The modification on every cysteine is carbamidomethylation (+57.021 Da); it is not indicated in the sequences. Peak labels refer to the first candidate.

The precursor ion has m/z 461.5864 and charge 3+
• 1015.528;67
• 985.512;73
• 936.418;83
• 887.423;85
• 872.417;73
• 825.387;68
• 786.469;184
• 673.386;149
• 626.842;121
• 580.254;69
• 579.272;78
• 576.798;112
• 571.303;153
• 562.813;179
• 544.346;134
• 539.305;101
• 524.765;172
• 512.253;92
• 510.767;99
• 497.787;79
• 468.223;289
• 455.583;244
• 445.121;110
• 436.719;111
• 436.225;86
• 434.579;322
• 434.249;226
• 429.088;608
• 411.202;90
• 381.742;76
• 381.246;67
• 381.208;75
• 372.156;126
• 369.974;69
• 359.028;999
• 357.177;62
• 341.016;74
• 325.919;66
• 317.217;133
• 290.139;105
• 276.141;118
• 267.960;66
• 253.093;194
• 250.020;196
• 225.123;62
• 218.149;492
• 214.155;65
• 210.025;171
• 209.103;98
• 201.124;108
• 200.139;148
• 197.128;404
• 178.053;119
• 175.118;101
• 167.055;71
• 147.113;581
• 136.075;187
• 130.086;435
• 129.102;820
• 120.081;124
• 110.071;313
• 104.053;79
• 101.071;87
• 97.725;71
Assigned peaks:
* 147.113 = y1
* 218.149 = y2
* 317.217 = y3
* 544.346 = y5
* 673.386 = y6
* 786.469 = y7
* 497.787 = y9 2+
* 571.303 = y10 2+
* 129.102 = y1-H2O
* 130.086 = y1-NH3
* 200.139 = y2-H2O
* 201.124 = y2-NH3
* 539.305 = y10-CH4SO 2+
* 225.123 = b2-NH3
* 372.156 = b3-NH3
* 579.272 = b5-H2O
* 580.254 = b5-NH3
* 290.139 = b5-H2O 2+
* 411.202 = b7-H2O 2+
* 936.418 = b8-NH3
* 468.223 = b8-H2O 2+
* 524.765 = b9-H2O 2+
* 101.071 = a1
* 214.155 = a2
* 455.583 = precursor-H2O 3+
* 357.177 = internal-LEN
* 104.053 = imm. M
* 110.071 = imm. H
Putative IDs: {"QLM[+15.9949]AHLENLVAK": "almost certain, 99%"}
Modifications: oxidation on M3
Chemical formula: C60H103N17O18S
Theoretical neutral mass: 1381.7388 Da
Mass error: -1.0 ppm
Matched intensity: 49%
Measured neutral mass: 1381.737 Da
Stretches of unproven order: Q1-L2, A4-H5, N8-L9

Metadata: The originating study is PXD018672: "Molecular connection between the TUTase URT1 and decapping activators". Organism: Arabidopsis thaliana. The peptides come from proteins digested with trypsin.